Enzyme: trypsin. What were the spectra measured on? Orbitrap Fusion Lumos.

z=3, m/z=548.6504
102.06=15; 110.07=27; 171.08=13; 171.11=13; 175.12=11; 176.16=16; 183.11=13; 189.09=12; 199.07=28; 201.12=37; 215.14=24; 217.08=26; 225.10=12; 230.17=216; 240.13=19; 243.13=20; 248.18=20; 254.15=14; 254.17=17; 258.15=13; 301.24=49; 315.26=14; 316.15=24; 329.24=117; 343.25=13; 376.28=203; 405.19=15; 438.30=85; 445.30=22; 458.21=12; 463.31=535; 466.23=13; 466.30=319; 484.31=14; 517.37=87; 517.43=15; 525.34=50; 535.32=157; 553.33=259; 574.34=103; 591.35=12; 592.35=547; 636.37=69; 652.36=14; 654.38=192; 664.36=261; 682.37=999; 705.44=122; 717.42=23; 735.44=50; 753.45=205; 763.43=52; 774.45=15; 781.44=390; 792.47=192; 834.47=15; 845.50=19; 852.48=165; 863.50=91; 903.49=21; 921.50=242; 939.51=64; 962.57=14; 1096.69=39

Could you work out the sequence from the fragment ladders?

The uncharged mass of the precursor at m/z 548.6504 (3+) is 1642.929 Da.

The y ladder begins at 19.018 (water plus a proton) and is read from the C-terminus:
y1 376.28: +357.26 = K(+229.16)
y2 463.31: +87.03 = S
y3 592.35: +129.04 = E
y4 705.44: +113.09 = L/I
y5 792.47: +87.03 = S
y6 863.50: +71.03 = A
y7 962.57: +99.07 = V
Subtract the last y ion from the whole peptide (MH+): 681.37 = a gap of unknown composition

Start at 1.007 (a proton) and follow the b series from the N-terminus:
b1 329.24: +328.23 = V with the terminal +229.16
b2 466.30: +137.06 = H
b3 553.33: +87.03 = S
b4 682.37: +129.04 = E
b5 781.44: +99.07 = V
b6 852.48: +71.04 = A
b7 939.51: +87.03 = S

With a calculated mass of 1642.930 Da, (tmt)-VHSEVASLESK(tmt) is the matched peptide. The ladders do not distinguish L from I.

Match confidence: confident
Identified fragments: [(376.28, "y1"), (463.31, "y2"), (592.35, "y3"), (705.44, "y4"), (792.47, "y5"), (863.50, "y6"), (962.57, "y7"), (329.24, "b1"), (466.30, "b2"), (553.33, "b3"), (682.37, "b4"), (781.44, "b5"), (852.48, "b6"), (939.51, "b7"), (445.30, "y2-H2O"), (574.34, "y3-H2O"), (774.45, "y5-H2O"), (845.50, "y6-H2O"), (535.32, "b3-H2O"), (664.36, "b4-H2O"), (763.43, "b5-H2O"), (834.47, "b6-H2O"), (921.50, "b7-H2O"), (301.24, "a1"), (438.30, "a2"), (525.34, "a3"), (654.38, "a4"), (753.45, "a5"), (171.11, "int. VA"), (183.11, "int. SL-H2O"), (189.09, "int. SE-CO"), (199.07, "int. SE-H2O"), (201.12, "int. SL"), (215.14, "int. LE-CO"), (217.08, "int. SE"), (225.10, "int. HS"), (240.13, "int. VAS-H2O"), (243.13, "int. LE"), (258.15, "int. VAS"), (316.15, "int. SEV"), (102.06, "imm(E)"), (110.07, "imm(H)"), (230.17, "cleaved tag")]